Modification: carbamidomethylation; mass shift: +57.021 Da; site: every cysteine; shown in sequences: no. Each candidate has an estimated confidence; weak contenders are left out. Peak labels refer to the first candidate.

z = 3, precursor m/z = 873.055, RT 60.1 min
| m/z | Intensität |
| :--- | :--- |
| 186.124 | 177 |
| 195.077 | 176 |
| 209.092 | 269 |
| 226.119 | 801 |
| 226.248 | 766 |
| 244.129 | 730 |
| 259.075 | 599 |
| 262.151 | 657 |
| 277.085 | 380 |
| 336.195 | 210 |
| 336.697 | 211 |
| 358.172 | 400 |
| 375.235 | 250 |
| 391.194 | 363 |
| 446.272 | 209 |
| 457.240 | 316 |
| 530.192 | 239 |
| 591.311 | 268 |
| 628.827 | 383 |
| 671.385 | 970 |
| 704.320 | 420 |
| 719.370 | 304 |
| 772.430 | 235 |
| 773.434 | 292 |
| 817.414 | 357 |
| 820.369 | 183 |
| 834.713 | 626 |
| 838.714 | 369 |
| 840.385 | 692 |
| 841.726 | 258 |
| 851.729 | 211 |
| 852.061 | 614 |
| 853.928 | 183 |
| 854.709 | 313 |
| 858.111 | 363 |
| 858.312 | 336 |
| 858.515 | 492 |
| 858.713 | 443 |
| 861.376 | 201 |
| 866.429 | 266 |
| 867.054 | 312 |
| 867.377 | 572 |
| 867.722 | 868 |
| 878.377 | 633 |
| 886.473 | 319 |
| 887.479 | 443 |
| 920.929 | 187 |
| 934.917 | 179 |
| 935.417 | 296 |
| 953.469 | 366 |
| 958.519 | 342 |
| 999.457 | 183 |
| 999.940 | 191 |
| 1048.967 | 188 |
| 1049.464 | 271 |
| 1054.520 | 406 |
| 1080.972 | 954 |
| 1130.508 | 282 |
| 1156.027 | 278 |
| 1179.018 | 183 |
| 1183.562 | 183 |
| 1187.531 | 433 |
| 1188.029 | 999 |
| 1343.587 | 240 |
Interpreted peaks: 391.19 is y3 +SER, 591.31 is y5 +SI, 719.37 is y6 +Q, 866.43 is y7 +F, 953.47 is y8 +S, 1054.52 is y9 +T, 1183.56 is y10 +E, 1343.59 is y11 +C, 878.38 is y14^2 +HQM(ox), 934.92 is y15^2 +I, 1080.97 is y17^2 +YE, 1130.51 is y18^2 +V, 1187.53 is y19^2 +N, 244.13 is b2 +DK, 358.17 is b3 +N, 457.24 is b4 +V, 1048.97 is y17-CH4SO^2, 1179.02 is y19-NH3^2, 226.12 is b2-H2O, 851.73 is prec-CH4SO^3, 867.05 is prec-H2O^3, 867.38 is prec-NH3^3, 852.06 is prec-CH4SO^3+i, 935.42 is y15^2+i, 1049.46 is y17-CH4SO^2+i, 1188.03 is y19^2+i
Ranked matches:
  DKNVYEIHQM(ox)CETSFQSISER | fairly confident, 90%
Mods: oxidation on M10; Formula: C109H169N31O40S2; Theoretical neutral mass: 2616.1585 Da; Share of listed intensity explained: 43%; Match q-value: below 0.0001; Order not shown by the fragments: D1-K2, Y5-E6, H8-M10, S17-I18, S19-R21

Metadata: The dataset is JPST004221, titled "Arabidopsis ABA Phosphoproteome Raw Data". The analysed material came from Arabidopsis thaliana. Conditions of this sample: strain: Col-0; genotype: wild type; material: shoot; treatment: abscisic acid (ABA); dose: 50 µM; time: 90 min; extract: phosphopeptide enrichment (HAMMOC). The protease here was trypsin. For these measurements the instrument was Q Exactive and fragmentation was done by HCD.